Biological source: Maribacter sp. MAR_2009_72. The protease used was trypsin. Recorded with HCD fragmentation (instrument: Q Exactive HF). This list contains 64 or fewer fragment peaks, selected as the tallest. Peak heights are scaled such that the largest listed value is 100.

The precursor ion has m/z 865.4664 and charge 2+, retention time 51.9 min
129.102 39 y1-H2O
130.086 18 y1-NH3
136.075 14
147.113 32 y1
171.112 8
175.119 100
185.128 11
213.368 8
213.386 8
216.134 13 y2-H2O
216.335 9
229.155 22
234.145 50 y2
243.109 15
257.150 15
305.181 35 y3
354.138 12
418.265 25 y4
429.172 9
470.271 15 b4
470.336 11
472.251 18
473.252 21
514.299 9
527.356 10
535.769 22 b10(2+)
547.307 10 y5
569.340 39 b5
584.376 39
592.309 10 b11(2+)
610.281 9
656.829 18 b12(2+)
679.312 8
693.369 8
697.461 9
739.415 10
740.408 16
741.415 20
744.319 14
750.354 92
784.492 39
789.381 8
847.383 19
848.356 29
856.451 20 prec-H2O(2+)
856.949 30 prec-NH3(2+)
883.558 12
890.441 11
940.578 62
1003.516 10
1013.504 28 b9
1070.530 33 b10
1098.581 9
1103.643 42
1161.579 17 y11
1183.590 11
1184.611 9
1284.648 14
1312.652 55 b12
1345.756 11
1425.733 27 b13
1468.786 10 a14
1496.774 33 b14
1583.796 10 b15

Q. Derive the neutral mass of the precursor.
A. Applying (m/z − 1.00728) × 2 yields 1728.918 Da.

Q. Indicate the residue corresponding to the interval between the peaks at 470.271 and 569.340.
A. The match is valine (V): gap 99.069, residue mass 99.068.

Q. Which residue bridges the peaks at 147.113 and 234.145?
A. Taking the difference yields 87.032, in agreement with serine (S), residue mass 87.032.

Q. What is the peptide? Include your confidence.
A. RLAEVPSMEGLELASK
Match confidence: probable
Also possible: none found

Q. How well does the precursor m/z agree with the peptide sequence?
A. theoretical_mz=865.4613; error=+5.9 ppm.